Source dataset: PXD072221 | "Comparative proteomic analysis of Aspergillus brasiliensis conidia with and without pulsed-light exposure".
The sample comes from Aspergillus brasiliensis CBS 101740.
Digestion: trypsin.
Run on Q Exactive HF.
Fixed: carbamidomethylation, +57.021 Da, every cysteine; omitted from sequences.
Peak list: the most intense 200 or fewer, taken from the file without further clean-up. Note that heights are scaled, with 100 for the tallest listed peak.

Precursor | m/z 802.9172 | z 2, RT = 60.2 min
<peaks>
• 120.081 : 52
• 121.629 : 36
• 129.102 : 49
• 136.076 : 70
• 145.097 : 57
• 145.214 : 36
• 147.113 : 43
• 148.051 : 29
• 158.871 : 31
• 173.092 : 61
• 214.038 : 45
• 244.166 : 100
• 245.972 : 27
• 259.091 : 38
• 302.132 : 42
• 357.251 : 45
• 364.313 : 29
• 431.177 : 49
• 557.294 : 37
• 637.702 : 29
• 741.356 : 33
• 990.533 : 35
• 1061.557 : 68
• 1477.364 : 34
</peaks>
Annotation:
129.102	y1-H2O
136.076	imm. Y
145.097	a2
147.113	y1
173.092	b2
244.166	y2
259.091	int EE
302.132	b3
357.251	y3
431.177	b4
990.533	y8
1061.557	y9
Best hit: TAEEIANQYDLLPK, fairly confident, 90%
Modifications: none
Matched intensity: 61%
Bond coverage: 8 of 13
Source protein: Eukaryotic translation initiation factor 3 subunit E (INT6, A0A1L9UX28)
Taxon: Aspergillus brasiliensis
Order not shown by the fragments: T1-A2, N7-L11